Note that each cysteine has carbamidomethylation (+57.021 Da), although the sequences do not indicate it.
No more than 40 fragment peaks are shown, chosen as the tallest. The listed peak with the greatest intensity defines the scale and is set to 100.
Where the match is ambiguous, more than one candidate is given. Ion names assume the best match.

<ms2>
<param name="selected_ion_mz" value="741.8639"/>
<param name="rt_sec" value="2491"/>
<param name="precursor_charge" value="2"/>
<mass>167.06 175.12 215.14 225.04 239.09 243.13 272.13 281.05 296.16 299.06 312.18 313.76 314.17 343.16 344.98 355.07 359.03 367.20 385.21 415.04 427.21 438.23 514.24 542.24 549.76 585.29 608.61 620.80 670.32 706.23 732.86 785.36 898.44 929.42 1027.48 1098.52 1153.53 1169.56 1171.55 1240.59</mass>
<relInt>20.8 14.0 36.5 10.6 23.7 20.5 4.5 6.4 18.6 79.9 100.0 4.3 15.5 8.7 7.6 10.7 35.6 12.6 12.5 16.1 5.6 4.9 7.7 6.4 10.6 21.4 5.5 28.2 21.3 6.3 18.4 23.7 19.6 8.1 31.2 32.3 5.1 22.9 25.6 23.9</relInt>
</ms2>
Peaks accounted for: 312.18 y2, 215.14 a2, 1098.52 y9, 1027.48 y8, 620.80 y11(2+), 1171.55 b11, 1240.59 y11, 785.36 y6, 1169.56 y10, 585.29 b6, 670.32 y5, 243.13 b2, 898.44 y7, 296.16 b3-H2O, 732.86 precursor-H2O(2+), 314.17 b3, 175.12 y1, 367.20 b4-H2O, 385.21 b4, 549.76 y9(2+), 343.16 internal-AAAE, 514.24 y8(2+), 542.24 y4, 427.21 y3, 1153.53 b11-H2O, 438.23 b5-H2O, 272.13 internal-AAE
Best hit: EIAAAEIDKDDHR
Chance of being right: 99%
Modified residues: none | Theoretical neutral mass: 1481.7110 Da | Precursor mass error: +1.5 ppm | From protein: Succinyl-CoA ligase beta subunit (sucC1, O67330) | Organism: Aquifex aeolicus | Measured neutral mass: 1481.713 Da

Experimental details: Organism(s): Aquifex aeolicus. Experimental condition: strain: VF5; material: cells; medium: SME mineral medium with thiosulfate under H2/CO2; time: late exponential phase; extract: total protein extract (5% SDS), S-Trap digestion. Digestion was done with trypsin. These are HCD spectra acquired on Q Exactive.